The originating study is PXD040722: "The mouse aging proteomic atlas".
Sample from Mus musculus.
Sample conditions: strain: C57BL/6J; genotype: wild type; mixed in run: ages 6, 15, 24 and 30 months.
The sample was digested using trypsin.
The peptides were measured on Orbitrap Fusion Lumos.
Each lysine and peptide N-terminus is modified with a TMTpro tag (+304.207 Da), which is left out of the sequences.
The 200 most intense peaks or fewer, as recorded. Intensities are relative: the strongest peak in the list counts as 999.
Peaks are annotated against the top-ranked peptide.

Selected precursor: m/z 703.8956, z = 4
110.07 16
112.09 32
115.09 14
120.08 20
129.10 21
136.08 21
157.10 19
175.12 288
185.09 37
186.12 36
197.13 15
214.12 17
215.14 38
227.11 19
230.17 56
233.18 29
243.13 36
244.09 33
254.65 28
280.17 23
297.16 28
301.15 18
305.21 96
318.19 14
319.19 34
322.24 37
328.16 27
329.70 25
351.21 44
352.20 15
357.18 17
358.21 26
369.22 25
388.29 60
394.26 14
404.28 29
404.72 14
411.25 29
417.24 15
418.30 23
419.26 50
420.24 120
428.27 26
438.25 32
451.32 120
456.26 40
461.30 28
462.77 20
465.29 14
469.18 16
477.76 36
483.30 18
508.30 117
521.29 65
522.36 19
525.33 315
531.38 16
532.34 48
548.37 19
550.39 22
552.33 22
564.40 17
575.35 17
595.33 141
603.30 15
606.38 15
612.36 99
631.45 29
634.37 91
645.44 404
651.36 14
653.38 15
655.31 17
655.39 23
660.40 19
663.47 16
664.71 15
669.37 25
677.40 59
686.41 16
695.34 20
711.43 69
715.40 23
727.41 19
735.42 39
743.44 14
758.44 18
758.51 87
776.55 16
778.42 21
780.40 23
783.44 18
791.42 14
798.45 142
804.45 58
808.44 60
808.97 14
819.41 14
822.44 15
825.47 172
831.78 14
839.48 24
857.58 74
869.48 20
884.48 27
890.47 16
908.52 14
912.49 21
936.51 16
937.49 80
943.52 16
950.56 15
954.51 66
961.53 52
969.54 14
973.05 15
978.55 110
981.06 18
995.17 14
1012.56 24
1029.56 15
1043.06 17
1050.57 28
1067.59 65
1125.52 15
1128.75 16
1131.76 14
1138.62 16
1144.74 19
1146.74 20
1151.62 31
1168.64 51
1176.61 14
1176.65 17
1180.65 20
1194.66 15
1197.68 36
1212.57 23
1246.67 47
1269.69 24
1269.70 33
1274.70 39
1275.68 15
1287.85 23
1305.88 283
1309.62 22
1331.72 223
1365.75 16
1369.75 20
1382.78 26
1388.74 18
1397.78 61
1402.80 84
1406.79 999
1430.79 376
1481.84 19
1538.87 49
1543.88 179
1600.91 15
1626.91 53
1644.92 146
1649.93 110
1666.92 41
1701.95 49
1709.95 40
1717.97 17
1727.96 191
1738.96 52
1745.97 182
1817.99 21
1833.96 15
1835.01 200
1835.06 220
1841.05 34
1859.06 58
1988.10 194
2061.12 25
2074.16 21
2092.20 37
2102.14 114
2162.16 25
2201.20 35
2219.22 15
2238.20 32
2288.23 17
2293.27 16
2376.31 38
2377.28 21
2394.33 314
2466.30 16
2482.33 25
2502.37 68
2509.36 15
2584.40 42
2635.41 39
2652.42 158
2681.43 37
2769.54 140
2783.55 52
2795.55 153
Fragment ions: R-NH3 immonium = 112.09 | int GV-CO = 129.10 | int GV = 157.10 | y_1 = 175.12 | int SP = 185.09 | int NV-CO = 186.12 | int TL-H2O = 197.13 | int NV = 214.12 | int TL = 215.14 | int LE = 243.13 | int EN = 244.09 | y_4-NH3²⁺ = 254.65 | int PAQ = 297.16 | int NVS = 301.15 | intact tag = 305.21 | int PPR = 351.21 | int LEN = 357.18 | y_7-NH3²⁺ = 404.72 | y_3-NH3 = 411.25 | b_1 = 420.24 | y_3 = 428.27 | int SPPR = 438.25 | y_8²⁺ = 477.76 | y_4-NH3 = 508.30 | b_2 = 521.29 | y_4 = 525.33 | y_5-NH3 = 595.33 | a_3 = 606.38 | y_5 = 612.36 | b_3 = 634.37 | y_6 = 711.43 | b_4 = 735.42 | y_22³⁺ = 798.45 | y_7-NH3 = 808.44 | y_7 = 825.47 | y_16²⁺ = 869.48 | y_8-H2O = 936.51 | y_8-NH3 = 937.49 | a_6 = 950.56 | y_8 = 954.51 | b_6-NH3 = 961.53 | b_6 = 978.55 | b_17-NH3²⁺ = 1043.06 | y_9-NH3 = 1050.57 | y_9 = 1067.59 | y_10-NH3 = 1151.62 | y_10 = 1168.64 | y_11 = 1269.70 | b_9 = 1274.70 | b_10 = 1331.72 | y_12-NH3 = 1365.75 | y_12 = 1382.78 | a_11 = 1402.80 | parent²⁺ = 1406.79 | b_11 = 1430.79 | y_13 = 1481.84 | y_14 = 1538.87 | b_12 = 1543.88 | b_13-H2O = 1626.91 | b_13 = 1644.92 | y_15 = 1666.92 | a_14 = 1717.97 | b_14-H2O = 1727.96 | b_14 = 1745.97 | y_17-NH3 = 1817.99 | y_17 = 1835.01 | b_15-H2O = 1841.05 | b_15 = 1859.06 | b_16 = 1988.10 | y_19-NH3 = 2061.12 | a_17 = 2074.16 | b_17 = 2102.14 | y_20-NH3 = 2162.16 | b_18 = 2201.20 | b_19 = 2288.23 | y_22-NH3 = 2376.31 | b_21 = 2482.33
Assignment: DTLTSRPAQGVITTLENVSPPRR
Posterior probability: 99%
Could also be: none
Modified residues: only the fixed ones | Elemental formula: C114[13C]7H207N35[15N]2O39 | Calculated monoisotopic mass: 2811.5527 Da | Precursor mass error: +0.2 ppm | Backbone bonds with an ion: 21 of 22 | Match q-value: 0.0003 | Organism: Mus musculus | Precursor neutral mass: 2811.553 Da